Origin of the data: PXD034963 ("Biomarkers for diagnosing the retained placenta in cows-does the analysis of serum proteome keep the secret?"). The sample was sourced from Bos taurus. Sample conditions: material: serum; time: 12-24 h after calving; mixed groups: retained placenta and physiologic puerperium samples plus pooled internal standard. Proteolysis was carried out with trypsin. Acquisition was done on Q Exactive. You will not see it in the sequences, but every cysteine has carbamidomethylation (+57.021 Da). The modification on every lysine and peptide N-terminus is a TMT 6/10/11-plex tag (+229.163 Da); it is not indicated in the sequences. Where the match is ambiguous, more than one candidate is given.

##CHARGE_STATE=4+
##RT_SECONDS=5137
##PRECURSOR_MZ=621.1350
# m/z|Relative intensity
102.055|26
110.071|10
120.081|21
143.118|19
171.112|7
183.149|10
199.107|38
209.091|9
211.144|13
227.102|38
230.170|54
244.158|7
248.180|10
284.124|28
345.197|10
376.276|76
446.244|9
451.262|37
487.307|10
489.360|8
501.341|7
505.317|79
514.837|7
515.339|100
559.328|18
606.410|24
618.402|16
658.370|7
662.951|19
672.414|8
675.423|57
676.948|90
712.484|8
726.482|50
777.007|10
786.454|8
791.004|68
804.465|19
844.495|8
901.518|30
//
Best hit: DTIIKPLLVEPEGLEK, probability 0.99
Formula: C106[13C]12H200N21[15N]3O32 | Calculated mass: 2480.5074 Da | Precursor mass error: +1.4 ppm | Matched intensity: 87% | Bonds covered: 13 of 15 | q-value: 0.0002 | Protein match: Alpha-2-macroglobulin (A2M, Q7SIH1) | Taxon: Bos taurus | Residues whose order the peaks leave open: P6-L8
Annotation: 376.276 = y1 +K; 505.317 = y2 +E; 618.402 = y3 +L; 675.423 = y4 +G; 804.465 = y5 +E; 901.518 = y6 +P; 451.262 = y6(2+); 345.197 = b1 +D; 446.244 = b2 +T; 559.328 = b3 +I; 672.414 = b4 +I; 515.339 = b5(2+) +K; 676.948 = b8(2+) +PLL; 726.482 = b9(2+) +V; 791.004 = b10(2+) +E; 487.307 = y2-H2O; 244.158 = y2-H2O(2+); 786.454 = y5-H2O; 143.118 = internal GL-CO; 171.112 = internal GL; 183.149 = internal PL-CO; 199.107 = internal EP-CO; 209.091 = internal EP-H2O; 211.144 = internal PL; 227.102 = internal EP; 284.124 = internal PEG; 102.055 = immonium E; 230.170 = whole tag